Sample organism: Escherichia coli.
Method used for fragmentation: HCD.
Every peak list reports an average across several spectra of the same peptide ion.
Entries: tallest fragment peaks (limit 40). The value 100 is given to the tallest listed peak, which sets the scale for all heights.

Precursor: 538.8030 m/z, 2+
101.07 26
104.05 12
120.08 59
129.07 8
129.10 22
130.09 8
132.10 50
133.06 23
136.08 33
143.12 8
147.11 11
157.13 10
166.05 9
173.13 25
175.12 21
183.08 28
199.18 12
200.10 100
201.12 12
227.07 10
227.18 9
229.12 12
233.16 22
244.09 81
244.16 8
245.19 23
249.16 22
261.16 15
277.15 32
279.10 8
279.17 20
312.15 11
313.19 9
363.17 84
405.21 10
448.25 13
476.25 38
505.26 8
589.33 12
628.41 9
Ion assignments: 132.10 is y1+ +L | 245.19 is y2+ +L | 200.10 is b2+ +AQ | 363.17 is b3+ +Y | 476.25 is b4+ +L | 589.33 is b5+ +I | 227.18 is y2-H2O+ | 183.08 is b2-NH3+ | 448.25 is a4+ | 405.21 is int. QYL | 505.26 is int. YLID | 101.07 is imm. Q | 136.08 is imm. Y
Best hit: AQYLIDQLL
Estimated confidence: 99%
Modified residues: none
Chemical formula: C50H81N11O15
Intensity explained: 46%
Bond coverage: 6 of 8
Protein match: Pyruvate dehydrogenase E1 component (aceE, P0AFG8)
Species: Escherichia coli